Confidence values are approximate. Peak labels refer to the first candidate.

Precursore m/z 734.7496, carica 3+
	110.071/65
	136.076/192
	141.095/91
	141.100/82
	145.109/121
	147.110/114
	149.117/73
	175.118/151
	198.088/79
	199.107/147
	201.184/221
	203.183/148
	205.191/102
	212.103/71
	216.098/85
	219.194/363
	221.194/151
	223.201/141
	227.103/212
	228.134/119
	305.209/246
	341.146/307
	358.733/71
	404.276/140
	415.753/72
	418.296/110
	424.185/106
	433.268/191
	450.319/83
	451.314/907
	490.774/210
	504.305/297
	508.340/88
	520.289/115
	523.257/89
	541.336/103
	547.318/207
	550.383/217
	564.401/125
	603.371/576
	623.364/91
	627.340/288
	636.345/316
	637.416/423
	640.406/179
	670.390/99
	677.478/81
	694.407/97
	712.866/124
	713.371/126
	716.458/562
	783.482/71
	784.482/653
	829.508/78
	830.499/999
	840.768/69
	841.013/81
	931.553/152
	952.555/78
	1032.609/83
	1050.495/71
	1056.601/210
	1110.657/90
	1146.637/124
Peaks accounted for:
b5: 830.499
y1: 451.314
y4: 784.482
b3: 603.371
b4: 716.458
y3: 637.416
int NPE: 341.146
b2: 504.305
tag ion: 305.209
y2: 550.383
int PE: 227.103
b7: 1056.601
b1: 433.268
y5: 931.553
int PE-CO: 199.107
y7: 1146.637
int IN: 228.134
int NT: 216.098
y6: 1032.609
int NT-H2O: 198.088
int NP: 212.103
Proposed peptide: (itraq8)-QAVINPENTFFSVK(itraq8)
Confidence: 99%
Could also be: none close
Chemical formula: C87[13C]14H160N24[15N]2O28
Monoisotopic mass: 2201.2306 Da
Mass error: -1.6 ppm
Intensity explained: 55%
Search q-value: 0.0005
Protein match: Chaperone protein dnaK (dnaK, A0T0H7)
Position in protein: 57-70
Organism: Phaeodactylum tricornutum
Order not fixed by the main ion series: P6-E7

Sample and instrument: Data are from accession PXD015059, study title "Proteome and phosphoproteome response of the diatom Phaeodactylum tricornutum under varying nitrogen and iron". The sample is from Phaeodactylum tricornutum. Experimental condition: material: cells. Digested with trypsin. Tandem mass spectra were obtained on LTQ Orbitrap Velos.